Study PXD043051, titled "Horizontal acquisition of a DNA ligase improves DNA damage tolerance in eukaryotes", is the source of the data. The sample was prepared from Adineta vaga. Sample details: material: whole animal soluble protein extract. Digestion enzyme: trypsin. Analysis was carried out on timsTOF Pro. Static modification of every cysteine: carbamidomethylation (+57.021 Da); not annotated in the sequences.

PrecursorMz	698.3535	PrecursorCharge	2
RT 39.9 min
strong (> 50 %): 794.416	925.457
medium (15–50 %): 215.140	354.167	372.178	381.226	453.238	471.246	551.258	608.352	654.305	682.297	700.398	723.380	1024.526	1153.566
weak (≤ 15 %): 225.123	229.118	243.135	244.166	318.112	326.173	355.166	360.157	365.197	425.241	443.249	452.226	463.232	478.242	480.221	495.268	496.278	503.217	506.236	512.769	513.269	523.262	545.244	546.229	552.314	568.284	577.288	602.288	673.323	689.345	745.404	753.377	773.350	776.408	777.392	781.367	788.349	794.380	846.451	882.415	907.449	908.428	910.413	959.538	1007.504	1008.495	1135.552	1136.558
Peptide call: EIEVMADLNHPK - very high
Elemental formula: C60H98N16O20S
Bond coverage: 9 of 11
Precursor neutral mass: 1394.692 Da
Labelled peaks: y8 (925.457); y7 (794.416); b3 (372.178); y9 (1024.526); y6 (723.380); b3-H2O (354.167); y10 (1153.566); y5 (608.352); b4 (471.246); a2 (215.140); y3 (381.226); b4-H2O (453.238); y4 (495.268); y7-NH3 (777.392); y10++ (577.288); precursor-H2O++ (689.345); b2 (243.135); y8-NH3 (908.428); a4 (443.249); b2-H2O (225.123); y8++ (463.232); y10-H2O++ (568.284); b5 (602.288); y2 (244.166); y10-H2O (1135.552); int. MAD (318.112); int. DLNH (480.221); int. EV (229.118); y8-H2O (907.449); b6 (673.323); y7-H2O (776.408); y9++ iso1 (513.269); int. LNH (365.197); y9-NH3 (1007.504); y9++ (512.769); y4-NH3 (478.242); int. EVM (360.157); b7 (788.349)